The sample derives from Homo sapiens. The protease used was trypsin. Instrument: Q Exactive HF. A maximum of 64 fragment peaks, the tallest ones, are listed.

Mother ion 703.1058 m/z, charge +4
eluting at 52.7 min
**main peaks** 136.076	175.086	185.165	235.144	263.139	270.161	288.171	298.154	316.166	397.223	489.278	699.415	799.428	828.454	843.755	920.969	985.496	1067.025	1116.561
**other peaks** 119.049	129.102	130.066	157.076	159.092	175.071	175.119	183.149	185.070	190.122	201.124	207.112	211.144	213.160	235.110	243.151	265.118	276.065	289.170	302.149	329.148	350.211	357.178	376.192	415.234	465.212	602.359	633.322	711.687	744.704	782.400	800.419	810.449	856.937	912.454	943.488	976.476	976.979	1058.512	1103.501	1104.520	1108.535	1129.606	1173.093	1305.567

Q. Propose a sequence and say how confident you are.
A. YVW[Oxidation]LVYEQDRPLKC[Carbamidomethyl]DEPILSNR
Posterior probability: 0.90

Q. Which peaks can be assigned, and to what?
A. 136.076 is imm(Y), 159.092 is imm(W), 175.119 is y1, 183.149 is internal-PL-CO, 185.165 is internal-LV-CO, 201.124 is internal-LS, 211.144 is internal-PL, 213.160 is internal-LV, 235.144 is a2, 263.139 is b2, 276.065 is internal-C[Carbamidomethyl]D, 288.171 is internal-W[Oxidation]L-CO, 302.149 is internal-VW[Oxidation], 316.166 is internal-W[Oxidation]L, 350.211 is y6 2+, 376.192 is y3, 415.234 is internal-VW[Oxidation]L, 465.212 is b3, 489.278 is y4, 602.359 is y5, 699.415 is y6, 711.687 is y17 3+, 744.704 is y18 3+, 782.400 is y19 3+, 799.428 is y13 2+, 810.449 is y7-H2O, 828.454 is y7, 856.937 is y14 2+, 912.454 is y15-NH3 2+, 920.969 is y15 2+, 943.488 is y8, 976.476 is y16-H2O 2+, 976.979 is y16-NH3 2+, 985.496 is y16 2+, 1058.512 is y17-NH3 2+, 1067.025 is y17 2+, 1103.501 is y9, 1104.520 is b17 2+, 1116.561 is y18 2+, 1173.093 is y19 2+

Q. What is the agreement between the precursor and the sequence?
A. The m/z calculates to 703.1049, so the error is +1.3 ppm.

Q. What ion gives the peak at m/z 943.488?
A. The ion y8 accounts for m/z 943.488: the last 8 residues (DEPILSNR), charge 1+.

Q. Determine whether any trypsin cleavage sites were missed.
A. It contains 1, located after K13.

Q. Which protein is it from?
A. Phosphatidylethanolamine-binding protein 1 (PEBP1, P30086), residues 120 to 141.